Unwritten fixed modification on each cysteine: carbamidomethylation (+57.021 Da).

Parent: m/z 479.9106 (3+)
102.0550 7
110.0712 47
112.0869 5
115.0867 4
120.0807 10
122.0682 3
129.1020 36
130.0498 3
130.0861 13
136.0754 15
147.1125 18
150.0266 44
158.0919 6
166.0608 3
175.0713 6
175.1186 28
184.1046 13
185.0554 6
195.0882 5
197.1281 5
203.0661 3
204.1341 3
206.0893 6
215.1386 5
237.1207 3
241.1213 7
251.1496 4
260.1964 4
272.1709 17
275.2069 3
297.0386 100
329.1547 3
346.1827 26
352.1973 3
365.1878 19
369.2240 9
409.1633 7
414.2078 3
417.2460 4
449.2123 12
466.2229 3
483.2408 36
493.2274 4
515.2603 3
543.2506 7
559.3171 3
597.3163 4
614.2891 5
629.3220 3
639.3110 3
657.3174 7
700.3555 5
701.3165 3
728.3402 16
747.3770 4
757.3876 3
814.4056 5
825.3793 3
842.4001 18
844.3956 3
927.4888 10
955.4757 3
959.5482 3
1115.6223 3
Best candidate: ELREEANLHGNR
ID confidence: probable
Modifications: none; Precursor mass error: -1.4 ppm; Matched intensity: 32%; Bonds covered: 5 of 11; Taxon: Schistosoma mansoni; Order taken from the database: E1-E5, A6-N7, G10-N11
Ions assigned: 175.1186 is y1 +R, 346.1827 is y3 +GN, 483.2408 is y4 +H, 657.3174 is b5, 842.4001 is b7 +AN, 955.4757 is b8 +L, 158.0919 is y1-17, 329.1547 is y3-17, 639.3110 is b5-18, 825.3793 is b7-17, 102.0550 is a1, 215.1386 is a2, 629.3220 is a5, 814.4056 is a7, 927.4888 is a8, 110.0712 is imm H, 112.0869 is imm R-17

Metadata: In terms of species, the sample is from Schistosoma mansoni. Conditions of this sample: material: male posterior third (back end); time: adult, 45 days after mouse infection; sex: male. Protein digestion was performed with trypsin.